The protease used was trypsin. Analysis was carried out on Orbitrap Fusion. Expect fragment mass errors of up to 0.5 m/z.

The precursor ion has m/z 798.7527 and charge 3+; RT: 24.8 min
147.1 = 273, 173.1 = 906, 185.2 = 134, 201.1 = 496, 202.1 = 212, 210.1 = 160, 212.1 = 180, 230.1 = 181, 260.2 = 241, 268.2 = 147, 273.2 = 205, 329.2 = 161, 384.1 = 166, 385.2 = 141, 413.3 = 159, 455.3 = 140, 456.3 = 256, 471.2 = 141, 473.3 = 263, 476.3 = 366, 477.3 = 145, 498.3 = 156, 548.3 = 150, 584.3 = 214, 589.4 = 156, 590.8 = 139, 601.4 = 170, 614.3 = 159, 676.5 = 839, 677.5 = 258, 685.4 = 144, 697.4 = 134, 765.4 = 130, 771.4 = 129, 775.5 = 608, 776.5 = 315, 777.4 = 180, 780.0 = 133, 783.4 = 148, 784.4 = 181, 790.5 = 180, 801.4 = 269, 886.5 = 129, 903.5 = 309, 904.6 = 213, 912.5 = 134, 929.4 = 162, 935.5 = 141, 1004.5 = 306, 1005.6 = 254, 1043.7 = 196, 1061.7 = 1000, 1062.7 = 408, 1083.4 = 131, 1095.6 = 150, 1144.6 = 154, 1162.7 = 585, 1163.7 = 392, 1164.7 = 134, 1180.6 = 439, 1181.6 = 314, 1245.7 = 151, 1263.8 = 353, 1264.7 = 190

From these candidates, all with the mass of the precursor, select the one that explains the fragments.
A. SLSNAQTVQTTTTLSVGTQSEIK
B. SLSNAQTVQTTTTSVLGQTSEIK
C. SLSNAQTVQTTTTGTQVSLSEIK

Answer: C (SLSNAQTVQTTTTGTQVSLSEIK). Matched b and y ions stand at 11 for A, 11 for B and 16 for C.

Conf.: firm
Assignments: 147.1 is y1, 173.1 is a2, 201.1 is b2, 260.2 is y2, 455.3 is b5-H2O, 456.3 is b5-NH3, 473.3 is b5, 476.3 is y4, 477.3 is y4 isotope, 584.3 is b6-NH3, 589.4 is y5, 601.4 is b6, 676.5 is y6, 677.5 is y6 isotope, 685.4 is b7-NH3, 775.5 is y7, 776.5 is y7 isotope, 783.4 is b8-H2O, 784.4 is b8-NH3, 801.4 is b8, 886.5 is y8-NH3, 903.5 is y8, 904.6 is y8 isotope, 912.5 is b9-NH3, 929.4 is b9, 1004.5 is y9, 1043.7 is y10-H2O, 1061.7 is y10, 1062.7 is y10 isotope, 1144.6 is y11-H2O, 1162.7 is y11, 1163.7 is y11 isotope, 1245.7 is y12-H2O, 1263.8 is y12, 1264.7 is y12 isotope